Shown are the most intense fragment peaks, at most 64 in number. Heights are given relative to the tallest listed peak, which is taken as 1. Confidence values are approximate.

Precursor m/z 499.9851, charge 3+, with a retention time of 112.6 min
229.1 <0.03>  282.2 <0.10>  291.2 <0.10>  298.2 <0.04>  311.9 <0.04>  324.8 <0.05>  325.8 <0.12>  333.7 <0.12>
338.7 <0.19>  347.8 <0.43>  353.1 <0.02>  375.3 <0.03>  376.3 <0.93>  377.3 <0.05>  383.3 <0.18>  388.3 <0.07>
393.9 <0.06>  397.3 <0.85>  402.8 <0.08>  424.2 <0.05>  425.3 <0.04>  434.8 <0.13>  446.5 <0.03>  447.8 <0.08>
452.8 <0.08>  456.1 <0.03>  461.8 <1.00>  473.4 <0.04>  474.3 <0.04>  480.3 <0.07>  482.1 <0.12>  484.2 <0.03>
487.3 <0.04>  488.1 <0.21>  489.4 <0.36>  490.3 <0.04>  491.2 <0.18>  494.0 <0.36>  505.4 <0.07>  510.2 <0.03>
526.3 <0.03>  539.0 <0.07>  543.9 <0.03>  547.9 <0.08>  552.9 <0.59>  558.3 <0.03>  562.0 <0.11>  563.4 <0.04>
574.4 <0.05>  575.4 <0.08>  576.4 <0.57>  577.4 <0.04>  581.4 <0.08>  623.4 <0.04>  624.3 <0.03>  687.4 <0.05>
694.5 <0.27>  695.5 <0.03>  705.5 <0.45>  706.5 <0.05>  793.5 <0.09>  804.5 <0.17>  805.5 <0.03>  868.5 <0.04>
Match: [TMT6plex]-IHTLVESLK[TMT6plex] (confident, 99%)
Modified residues: a TMT 6/10/11-plex tag on the N-terminus and a TMT 6/10/11-plex tag on K9
Elemental formula: C63[13C]8H122N14[15N]2O18
Error: +0.2 ppm
Matched intensity: 74%
Bond coverage: 7 of 8
Source protein: Intermembrane lipid transfer protein VPS13B (VPS13B, Q7Z7G8)
Observed mass: 1496.933 Da
Ions assigned: 376.3 y1 +K[TMT6plex] | 489.4 y2 +L | 576.4 y3 +S | 705.5 y4 +E | 804.5 y5 +V | 402.8 y5^2 | 480.3 b2 +[TMT6plex]-IH | 581.4 b3 +T | 291.2 b3^2 | 694.5 b4 +L | 347.8 b4^2 | 793.5 b5 +V | 397.3 b5^2 | 461.8 b6^2 +E | 505.4 b7^2 +S | 562.0 b8^2 +L | 558.3 y3-18 | 687.4 y4-18 | 338.7 b4-18^2 | 552.9 b8-18^2 | 494.0 precursor-18^3 | 377.3 y1+i | 490.3 y2+i | 577.4 y3+i | 695.5 b4+i | 706.5 y4+i | 805.5 y5+i

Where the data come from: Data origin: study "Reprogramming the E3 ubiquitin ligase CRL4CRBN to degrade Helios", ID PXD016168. The analysed material came from Homo sapiens. Experimental condition: run type: fraction series; strain: Jurkat; material: cells; health: T-cell acute lymphoblastic leukemia cell line; time: 4 hours; tmt channels: vehicle (DMSO) x3, ALV1 1 µM, ALV2 1 µM; fraction: 7. Protein digestion was performed with trypsin. The peptide ions were fragmented by CID; the mass spectrometer was Orbitrap Fusion Lumos. Fragment masses are of low resolution, good to about 0.5 m/z.